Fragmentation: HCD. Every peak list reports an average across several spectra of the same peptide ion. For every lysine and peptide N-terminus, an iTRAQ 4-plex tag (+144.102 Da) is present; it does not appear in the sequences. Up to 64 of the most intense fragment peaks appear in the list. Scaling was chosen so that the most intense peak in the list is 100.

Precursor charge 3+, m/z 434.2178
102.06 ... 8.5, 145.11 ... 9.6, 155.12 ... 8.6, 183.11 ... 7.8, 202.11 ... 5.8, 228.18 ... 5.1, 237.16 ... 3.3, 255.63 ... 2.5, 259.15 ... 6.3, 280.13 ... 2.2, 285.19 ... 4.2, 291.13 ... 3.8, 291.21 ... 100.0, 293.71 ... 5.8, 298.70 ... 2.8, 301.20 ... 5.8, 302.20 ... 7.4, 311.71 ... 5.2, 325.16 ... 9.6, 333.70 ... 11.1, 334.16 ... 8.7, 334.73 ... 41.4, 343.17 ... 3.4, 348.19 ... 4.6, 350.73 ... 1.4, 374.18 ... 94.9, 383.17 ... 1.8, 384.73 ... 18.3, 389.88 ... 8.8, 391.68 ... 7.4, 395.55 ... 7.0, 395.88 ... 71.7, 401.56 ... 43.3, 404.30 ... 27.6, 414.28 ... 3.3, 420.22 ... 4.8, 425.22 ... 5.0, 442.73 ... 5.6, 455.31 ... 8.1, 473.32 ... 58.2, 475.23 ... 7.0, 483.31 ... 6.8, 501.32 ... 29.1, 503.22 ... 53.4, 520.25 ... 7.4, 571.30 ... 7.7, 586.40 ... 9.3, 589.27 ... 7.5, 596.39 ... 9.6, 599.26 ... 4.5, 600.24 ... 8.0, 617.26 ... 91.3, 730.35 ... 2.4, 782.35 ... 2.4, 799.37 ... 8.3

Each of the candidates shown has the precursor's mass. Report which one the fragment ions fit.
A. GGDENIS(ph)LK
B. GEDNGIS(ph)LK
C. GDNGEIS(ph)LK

Option: A; peptide: GGDENIS(ph)LK. Ion matches (b and y): 8 for A, 5 for B and 5 for C.

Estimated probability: 0.99
Assigned peaks: {"102.06": "Imm-E", "145.11": "tag ion", "237.16": "y3-98(2+)", "259.15": "b2", "291.21": "y1", "293.71": "y4-98(2+)", "350.73": "y5-98(2+)", "374.18": "b3", "401.56": "parent-98(3+)", "404.30": "y2", "473.32": "y3-98", "475.23": "a4", "503.22": "b4", "571.30": "y3", "586.40": "y4-98", "589.27": "a5", "599.26": "b5-18", "600.24": "b5-17", "617.26": "b5", "730.35": "b6", "799.37": "b7-98"}